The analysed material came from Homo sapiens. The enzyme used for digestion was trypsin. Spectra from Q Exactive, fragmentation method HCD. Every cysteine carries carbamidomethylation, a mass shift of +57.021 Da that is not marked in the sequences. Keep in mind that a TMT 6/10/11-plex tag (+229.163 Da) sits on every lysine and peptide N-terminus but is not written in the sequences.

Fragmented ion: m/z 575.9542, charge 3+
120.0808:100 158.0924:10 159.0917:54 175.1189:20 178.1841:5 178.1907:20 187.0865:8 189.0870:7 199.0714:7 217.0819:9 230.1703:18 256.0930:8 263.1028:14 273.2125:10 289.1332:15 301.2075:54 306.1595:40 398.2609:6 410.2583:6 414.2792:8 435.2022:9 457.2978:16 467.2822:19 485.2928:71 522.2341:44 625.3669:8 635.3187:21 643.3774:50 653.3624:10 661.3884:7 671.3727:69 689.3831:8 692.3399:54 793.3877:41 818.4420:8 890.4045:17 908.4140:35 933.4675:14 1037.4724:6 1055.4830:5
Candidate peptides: {"APSWFDTGLSEMR": "99%"}
PTMs: only the fixed ones
Calculated monoisotopic mass: 1724.8395 Da
Error: +0.7 ppm
Explained intensity: 92%
Bond coverage: 12 of 12
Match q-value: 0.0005
Protein: Alpha-crystallin B chain (CRYAB, P02511)
Residues: 57-69
Taxon: Homo sapiens
Neutral mass: 1724.841 Da
Matched peaks: 120.0808 imm. F, 158.0924 y1-NH3, 159.0917 imm. W, 175.1189 y1, 189.0870 int(DT-CO), 199.0714 int(DT-H2O), 217.0819 int(DT), 230.1703 cleaved tag, 263.1028 int(FD), 273.2125 a1, 289.1332 y2-NH3, 301.2075 b1, 306.1595 y2, 398.2609 b2, 435.2022 y3, 457.2978 a3, 467.2822 b3-H2O, 485.2928 b3, 522.2341 y4, 635.3187 y5, 643.3774 a4, 653.3624 b4-H2O, 671.3727 b4, 692.3399 y6, 793.3877 y7, 818.4420 b5, 890.4045 y8-H2O, 908.4140 y8, 933.4675 b6, 1037.4724 y9-H2O, 1055.4830 y9